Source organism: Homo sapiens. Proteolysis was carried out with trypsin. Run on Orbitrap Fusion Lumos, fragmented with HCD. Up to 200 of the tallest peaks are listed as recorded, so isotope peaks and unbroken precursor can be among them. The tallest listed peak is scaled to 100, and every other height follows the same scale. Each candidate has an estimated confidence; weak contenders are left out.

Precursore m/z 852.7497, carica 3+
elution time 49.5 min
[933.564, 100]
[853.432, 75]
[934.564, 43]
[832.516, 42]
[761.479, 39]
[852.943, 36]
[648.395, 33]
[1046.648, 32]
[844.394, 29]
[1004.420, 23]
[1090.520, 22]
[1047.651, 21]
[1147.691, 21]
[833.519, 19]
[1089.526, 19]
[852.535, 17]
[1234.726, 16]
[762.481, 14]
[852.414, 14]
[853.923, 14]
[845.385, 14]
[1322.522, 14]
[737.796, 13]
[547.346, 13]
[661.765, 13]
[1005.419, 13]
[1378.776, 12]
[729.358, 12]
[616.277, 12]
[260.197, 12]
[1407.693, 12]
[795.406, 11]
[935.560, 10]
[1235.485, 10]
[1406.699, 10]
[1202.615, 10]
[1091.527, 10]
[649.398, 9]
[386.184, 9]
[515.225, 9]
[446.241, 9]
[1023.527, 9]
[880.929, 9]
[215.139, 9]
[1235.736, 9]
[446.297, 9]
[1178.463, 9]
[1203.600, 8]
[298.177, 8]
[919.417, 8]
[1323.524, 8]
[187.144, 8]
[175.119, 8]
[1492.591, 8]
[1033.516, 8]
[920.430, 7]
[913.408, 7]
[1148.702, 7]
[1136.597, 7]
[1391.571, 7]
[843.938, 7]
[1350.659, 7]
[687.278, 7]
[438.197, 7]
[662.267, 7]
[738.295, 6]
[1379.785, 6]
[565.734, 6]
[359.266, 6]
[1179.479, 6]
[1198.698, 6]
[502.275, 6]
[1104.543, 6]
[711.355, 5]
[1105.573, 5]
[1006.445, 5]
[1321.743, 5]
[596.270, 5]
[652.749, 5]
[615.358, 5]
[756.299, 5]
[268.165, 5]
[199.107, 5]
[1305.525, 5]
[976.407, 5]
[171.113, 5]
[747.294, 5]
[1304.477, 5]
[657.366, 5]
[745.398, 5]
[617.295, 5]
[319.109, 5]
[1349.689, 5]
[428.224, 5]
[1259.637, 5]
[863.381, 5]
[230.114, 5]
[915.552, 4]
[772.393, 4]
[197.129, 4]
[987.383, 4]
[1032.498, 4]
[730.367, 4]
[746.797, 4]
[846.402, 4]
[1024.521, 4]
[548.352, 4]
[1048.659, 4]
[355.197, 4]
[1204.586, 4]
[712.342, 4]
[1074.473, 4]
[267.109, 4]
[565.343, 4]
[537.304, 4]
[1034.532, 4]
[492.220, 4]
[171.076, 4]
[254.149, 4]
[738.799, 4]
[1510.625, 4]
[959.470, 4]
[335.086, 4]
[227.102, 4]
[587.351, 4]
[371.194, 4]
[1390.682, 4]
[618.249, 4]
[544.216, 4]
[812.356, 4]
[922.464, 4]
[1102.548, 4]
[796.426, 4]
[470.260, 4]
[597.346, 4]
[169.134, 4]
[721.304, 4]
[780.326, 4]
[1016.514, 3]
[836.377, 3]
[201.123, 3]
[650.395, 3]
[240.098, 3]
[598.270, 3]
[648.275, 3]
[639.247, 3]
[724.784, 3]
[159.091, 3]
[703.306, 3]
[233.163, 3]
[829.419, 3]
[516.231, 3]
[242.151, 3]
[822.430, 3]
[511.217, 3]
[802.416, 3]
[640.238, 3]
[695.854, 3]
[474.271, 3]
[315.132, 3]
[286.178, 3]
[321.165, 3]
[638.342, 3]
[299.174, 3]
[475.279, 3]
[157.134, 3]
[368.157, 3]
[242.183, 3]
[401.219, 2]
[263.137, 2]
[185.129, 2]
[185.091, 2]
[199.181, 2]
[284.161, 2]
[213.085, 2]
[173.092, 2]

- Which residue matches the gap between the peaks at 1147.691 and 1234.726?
  The gap amounts to 87.035; the matching residue is serine (S) at residue mass 87.032.

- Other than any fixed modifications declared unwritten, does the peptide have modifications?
  Yes. The peptide carries the following: carbamidomethylation on C8 and propionamide on C9.

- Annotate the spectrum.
  260.197,y2
359.266,y3
446.297,y4
547.346,y5
648.395,y6
761.479,y7
832.516,y8
933.564,y9
1046.648,y10
1147.691,y11
1234.726,y12
1321.743,y13
1378.776,y14
386.184,b3
515.225,b4
616.277,b5
729.358,b6
844.394,b7
1004.420,b8
1178.463,b9
1235.485,b10
618.249,b10^2
1322.522,b11
661.765,b11^2
812.356,b14^2
215.139,y4-NH3^2
915.552,y9-H2O
565.343,y11-H2O^2
598.270,b5-H2O
711.355,b6-H2O
652.749,b11-H2O^2
1492.591,b13-H2O
746.797,b13-H2O^2
157.134,int(AL-CO)
173.092,int(TA)
185.129,int(AL)
267.109,int(HE)
268.165,int(LTA-H2O)
286.178,int(LTA)
319.109,int(C[Propionamide]GS)
335.086,int(C[Carbamidomethyl]C[Propionamide])
368.157,int(HET)
516.231,b4 isotope
548.352,y5 isotope
649.398,y6 isotope
650.395,y6 2nd isotope
662.267,b11^2 isotope
730.367,b6 isotope
747.294,b13-H2O^2 isotope
762.481,y7 isotope
833.519,y8 isotope
934.564,y9 isotope
935.560,y9 2nd isotope
1005.419,b8 isotope
1047.651,y10 isotope
1048.659,y10 2nd isotope
1148.702,y11 isotope
1235.736,y12 isotope
1323.524,b11 isotope
1379.785,y14 isotope

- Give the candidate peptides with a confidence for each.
  1) TFHETLDC[Carbamidomethyl]C[Propionamide]GSSTLTALTTSVLK	0.90

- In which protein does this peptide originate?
  CD81 antigen (CD81, P60033), residues 149 to 171.

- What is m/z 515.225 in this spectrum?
  The signal at m/z 515.225 is annotated b4: the first 4 residues (TFHE), charge 1+.

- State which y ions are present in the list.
  y2, y3, y4, y5, y6, y7, y8, y9, y10, y11, y12, y13 and y14.

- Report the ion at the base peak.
  Peak at m/z 933.564, assigned y9: the last 9 residues (TALTTSVLK), charge 1+.